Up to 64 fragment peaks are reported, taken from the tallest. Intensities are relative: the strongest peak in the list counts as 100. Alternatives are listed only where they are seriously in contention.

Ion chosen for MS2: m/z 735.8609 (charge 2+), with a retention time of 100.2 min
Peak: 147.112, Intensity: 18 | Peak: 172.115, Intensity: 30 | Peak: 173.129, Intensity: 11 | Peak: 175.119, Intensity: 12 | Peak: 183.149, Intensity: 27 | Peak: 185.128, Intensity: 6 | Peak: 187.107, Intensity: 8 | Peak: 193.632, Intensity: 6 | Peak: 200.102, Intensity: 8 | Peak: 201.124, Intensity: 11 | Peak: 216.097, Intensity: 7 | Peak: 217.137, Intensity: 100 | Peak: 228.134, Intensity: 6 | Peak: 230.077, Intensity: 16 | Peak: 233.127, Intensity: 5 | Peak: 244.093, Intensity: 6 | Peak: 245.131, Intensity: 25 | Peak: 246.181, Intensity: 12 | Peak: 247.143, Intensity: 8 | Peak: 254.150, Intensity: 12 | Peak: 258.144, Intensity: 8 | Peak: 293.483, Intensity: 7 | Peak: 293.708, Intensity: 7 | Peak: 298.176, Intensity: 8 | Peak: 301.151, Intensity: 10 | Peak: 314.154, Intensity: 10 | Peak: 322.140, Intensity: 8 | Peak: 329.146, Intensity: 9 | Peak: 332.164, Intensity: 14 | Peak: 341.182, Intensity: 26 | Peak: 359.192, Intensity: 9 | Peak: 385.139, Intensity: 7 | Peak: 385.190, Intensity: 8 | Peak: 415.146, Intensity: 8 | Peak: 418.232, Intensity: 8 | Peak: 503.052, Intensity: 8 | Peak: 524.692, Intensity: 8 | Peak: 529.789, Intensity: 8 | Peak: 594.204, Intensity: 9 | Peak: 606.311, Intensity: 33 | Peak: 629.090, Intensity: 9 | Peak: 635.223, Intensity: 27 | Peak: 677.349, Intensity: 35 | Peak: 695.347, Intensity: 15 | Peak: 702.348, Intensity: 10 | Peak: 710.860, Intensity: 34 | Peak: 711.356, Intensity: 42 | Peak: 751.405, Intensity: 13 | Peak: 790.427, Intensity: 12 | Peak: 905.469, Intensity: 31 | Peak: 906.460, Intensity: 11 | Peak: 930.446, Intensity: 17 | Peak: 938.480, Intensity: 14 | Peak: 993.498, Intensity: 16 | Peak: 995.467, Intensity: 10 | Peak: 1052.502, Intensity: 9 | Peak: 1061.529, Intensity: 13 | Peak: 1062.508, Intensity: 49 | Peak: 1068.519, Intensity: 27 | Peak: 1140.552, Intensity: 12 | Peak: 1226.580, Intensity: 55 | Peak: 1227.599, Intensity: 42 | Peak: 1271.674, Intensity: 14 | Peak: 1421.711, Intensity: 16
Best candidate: MISAYDIATSGDVK - 99%
Mods: none
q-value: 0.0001
Source protein: Cell division ATP-binding protein FtsE (ftsE, A0A150WWE0)
Taxon: Bdellovibrio bacteriovorus
What each peak is:
217.137,a2
1226.580,y12
677.349,y7
606.311,y6
905.469,y9
1068.519,y10
245.131,b2
147.112,y1
332.164,b3
790.427,y8
246.181,y2
314.154,b3-H2O
322.140,internal SAY
418.232,y4
385.190,b4-H2O
Probable co-eluting peptide: SGLTVLNTPGTIDADYRGEVK, 3+, precursor 736.05. Ions: b3 258.144, b4 359.192, y6 751.405, y9 1052.502

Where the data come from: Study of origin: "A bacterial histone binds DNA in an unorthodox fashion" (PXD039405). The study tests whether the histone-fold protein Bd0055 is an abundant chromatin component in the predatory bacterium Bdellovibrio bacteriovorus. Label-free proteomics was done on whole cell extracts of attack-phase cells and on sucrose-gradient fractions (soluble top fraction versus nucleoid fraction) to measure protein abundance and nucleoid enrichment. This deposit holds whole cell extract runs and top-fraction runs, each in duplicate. Recorded for this sample: organism: Bdellovibrio bacteriovorus; material: cells; extract: whole cell extract; method: Q Exactive, HCD, 120 min gradient. The peptides result from digestion with trypsin. The experiment used HCD for fragmentation.